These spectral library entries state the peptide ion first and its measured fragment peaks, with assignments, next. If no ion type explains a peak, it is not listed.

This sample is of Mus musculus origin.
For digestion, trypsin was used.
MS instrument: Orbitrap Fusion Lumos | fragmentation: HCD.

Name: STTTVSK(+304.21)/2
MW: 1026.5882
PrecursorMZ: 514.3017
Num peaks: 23
161.092 53 a2
171.076 67 b2-H2O
173.129 59 internal-TV-CO
175.108 41 internal-TT-CO
185.092 138 internal-TT-H2O
187.108 12 internal-VS
189.087 131 b2
201.123 21 internal-TV
203.103 47 internal-TT
270.145 20 internal-TVS-H2O
272.124 110 b3-H2O
288.156 10 internal-TVS
305.215 22 whole tag
373.172 169 b4-H2O
391.182 14 b4
451.320 211 y1
472.240 20 b5-H2O
520.342 22 y2-H2O
538.352 999 y2
619.411 11 y3-H2O
637.421 272 y3
738.469 111 y4
839.517 28 y5
ID confidence: 99%